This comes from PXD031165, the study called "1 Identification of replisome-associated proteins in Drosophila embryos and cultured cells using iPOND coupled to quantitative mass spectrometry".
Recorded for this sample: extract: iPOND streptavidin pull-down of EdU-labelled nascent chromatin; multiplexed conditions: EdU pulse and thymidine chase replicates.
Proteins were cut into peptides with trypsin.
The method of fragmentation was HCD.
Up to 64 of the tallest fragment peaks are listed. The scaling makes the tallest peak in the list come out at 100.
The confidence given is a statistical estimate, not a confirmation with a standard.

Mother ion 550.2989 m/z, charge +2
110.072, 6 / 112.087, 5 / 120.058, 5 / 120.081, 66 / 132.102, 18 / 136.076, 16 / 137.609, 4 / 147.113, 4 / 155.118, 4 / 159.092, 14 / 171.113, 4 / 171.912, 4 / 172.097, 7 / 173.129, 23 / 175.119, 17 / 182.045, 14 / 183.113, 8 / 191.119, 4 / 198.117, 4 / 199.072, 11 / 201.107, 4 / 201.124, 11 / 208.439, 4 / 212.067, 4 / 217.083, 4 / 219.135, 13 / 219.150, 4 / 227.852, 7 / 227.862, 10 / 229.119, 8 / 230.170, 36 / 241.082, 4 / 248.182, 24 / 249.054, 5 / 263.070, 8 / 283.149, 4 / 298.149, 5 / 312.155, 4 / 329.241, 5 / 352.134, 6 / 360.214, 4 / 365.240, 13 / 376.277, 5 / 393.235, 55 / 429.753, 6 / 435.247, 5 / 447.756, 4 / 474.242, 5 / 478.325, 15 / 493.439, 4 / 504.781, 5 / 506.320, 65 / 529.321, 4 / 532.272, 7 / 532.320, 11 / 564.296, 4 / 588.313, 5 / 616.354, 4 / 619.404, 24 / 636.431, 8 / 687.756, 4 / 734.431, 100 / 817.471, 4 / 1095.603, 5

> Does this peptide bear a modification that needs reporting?
Yes, modified as follows: a TMT 6/10/11-plex tag on the N-terminus and oxidation on M5.

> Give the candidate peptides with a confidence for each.
[+229.1629]-YILDM[+15.9949]SI - firm, 98%

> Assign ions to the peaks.
132.102 (y1); 136.076 (imm Y); 201.124 (y2-H2O); 219.135 (y2); 229.119 (internal-LD); 230.170 (cleaved tag); 263.070 (internal-DM[+15.9949]); 365.240 (a1); 393.235 (b1); 478.325 (a2); 506.320 (b2); 619.404 (b3); 734.431 (b4); 817.471 (b5-CH4SO)

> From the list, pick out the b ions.
b1, b2, b3 and b4.

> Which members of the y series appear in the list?
y1 and y2.

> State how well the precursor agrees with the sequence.
Expected m/z 550.2990; deviation -0.1 ppm.